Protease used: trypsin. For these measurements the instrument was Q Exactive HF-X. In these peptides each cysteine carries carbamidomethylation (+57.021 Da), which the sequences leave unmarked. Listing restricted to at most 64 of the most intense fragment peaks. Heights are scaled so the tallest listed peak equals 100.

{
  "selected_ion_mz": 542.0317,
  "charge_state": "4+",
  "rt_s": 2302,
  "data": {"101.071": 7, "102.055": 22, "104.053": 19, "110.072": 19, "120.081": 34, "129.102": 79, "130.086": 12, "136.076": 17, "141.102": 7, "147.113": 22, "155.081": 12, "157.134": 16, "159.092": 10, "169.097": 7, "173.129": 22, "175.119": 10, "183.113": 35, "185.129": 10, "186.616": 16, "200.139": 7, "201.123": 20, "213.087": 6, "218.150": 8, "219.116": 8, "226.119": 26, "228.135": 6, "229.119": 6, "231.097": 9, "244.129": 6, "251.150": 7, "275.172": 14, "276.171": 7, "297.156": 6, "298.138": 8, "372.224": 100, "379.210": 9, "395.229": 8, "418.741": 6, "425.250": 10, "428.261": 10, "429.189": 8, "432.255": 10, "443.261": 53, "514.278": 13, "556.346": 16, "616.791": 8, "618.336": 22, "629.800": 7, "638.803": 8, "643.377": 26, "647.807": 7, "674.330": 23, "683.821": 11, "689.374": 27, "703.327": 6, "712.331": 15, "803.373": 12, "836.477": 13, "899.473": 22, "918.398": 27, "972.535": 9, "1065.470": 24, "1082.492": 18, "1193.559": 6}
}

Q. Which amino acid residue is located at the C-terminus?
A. K = lysine.

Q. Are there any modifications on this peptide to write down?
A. No reportable modification.

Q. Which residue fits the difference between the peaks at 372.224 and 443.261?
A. Subtraction gives 71.037, which matches the residue mass of alanine (A) (71.037).

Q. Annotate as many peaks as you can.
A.
- y1+ +K, 147.11
- y2+ +A, 218.15
- y3+ +G, 275.17
- y4+ +P, 372.22
- y4++, 186.62
- y5+ +A, 443.26
- y6+ +I, 556.35
- y7+ +S, 643.38
- y10+ +TEV, 972.54
- b4+, 428.26
- b6+ +DM, 674.33
- b7+ +E, 803.37
- b8+ +D, 918.40
- b9+ +F, 1065.47
- b10+ +K, 1193.56
- b11++ +T, 647.81
- b12++ +E, 712.33
- y1-H2O+, 129.10
- y1-NH3+, 130.09
- y2-H2O+, 200.14
- y2-NH3+, 201.12
- b11-H2O++, 638.80
- b12-H2O++, 703.33
- internal AP-CO, 141.10
- internal PG, 155.08
- internal AL-CO, 157.13
- internal AP, 169.10
- internal AL, 185.13
- internal TE-H2O, 213.09
- internal APG, 226.12
- internal LD, 229.12
- internal TE, 231.10
- internal FK, 276.17
- internal APGA, 297.16
- immonium E, 102.06
- immonium M, 104.05
- immonium F, 120.08

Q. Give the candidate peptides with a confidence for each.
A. SRALDMEDFKTEVSIAPGAK (prob. 0.90)